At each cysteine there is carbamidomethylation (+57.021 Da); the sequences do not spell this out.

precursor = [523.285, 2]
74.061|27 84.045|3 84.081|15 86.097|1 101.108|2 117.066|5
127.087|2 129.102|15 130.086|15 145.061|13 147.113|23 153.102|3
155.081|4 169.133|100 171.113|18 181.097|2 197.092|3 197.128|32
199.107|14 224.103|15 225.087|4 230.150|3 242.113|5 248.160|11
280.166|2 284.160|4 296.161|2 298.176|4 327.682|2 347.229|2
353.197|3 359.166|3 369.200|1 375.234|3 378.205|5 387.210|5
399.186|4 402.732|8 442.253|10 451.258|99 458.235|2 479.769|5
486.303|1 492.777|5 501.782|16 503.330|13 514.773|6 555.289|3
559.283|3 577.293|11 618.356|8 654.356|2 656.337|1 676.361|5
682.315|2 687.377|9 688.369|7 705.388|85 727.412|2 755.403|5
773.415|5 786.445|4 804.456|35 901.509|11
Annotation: y1 +K = 147.113, y2 +T = 248.160, y3 +V = 347.229, y4 +R = 503.330, y5 +D = 618.356, y6 +S = 705.388, y6(2+) = 353.197, y7 +V = 804.456, y7(2+) = 402.732, y8 +P = 901.509, y8(2+) = 451.258, b1 +(+43.01)-T = 145.061, b2 +P = 242.113, y1-H2O = 129.102, y1-NH3 = 130.086, y2-H2O = 230.150, y4-NH3 = 486.303, y6-H2O = 687.377, y7-H2O = 786.445, y8-H2O(2+) = 442.253, b2-H2O = 224.103, b6-NH3 = 682.315, a1 = 117.066, precursor-NH3(2+) = 514.773, int PV-CO = 169.133, int PV = 197.128, int PVS = 284.160, int SDR = 359.166, int PVSD = 399.186, int VSDR = 458.235, int PVSDR = 555.289, int PVSDRV = 654.356, Imm-T = 74.061, Imm-K-NH3 = 84.081, Imm-K = 101.108
Top candidate: (+43.01)-TPVSDRVTK, 99%
Modifications: carbamylation on the N-terminus
Molecular formula: C43H76N14O16
Calculated mass: 1044.5564 Da
Matched intensity: 81%
Backbone bonds with an ion: 8 of 8
From protein: Albumin (ALB, P02768)

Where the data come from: Species: Homo sapiens. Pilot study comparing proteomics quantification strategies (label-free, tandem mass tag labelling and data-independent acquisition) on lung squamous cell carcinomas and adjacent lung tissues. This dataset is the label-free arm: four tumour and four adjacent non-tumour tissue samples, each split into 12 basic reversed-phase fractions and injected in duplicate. Experimental condition: material: lung tissue; clinical group: lung squamous cell carcinoma tumor; method: label-free LC-MS/MS, Q Exactive, basic reversed-phase fractionation; fraction: bRPLC fraction 01. Peptides were generated by digestion with trypsin. MS/MS fragmentation: HCD.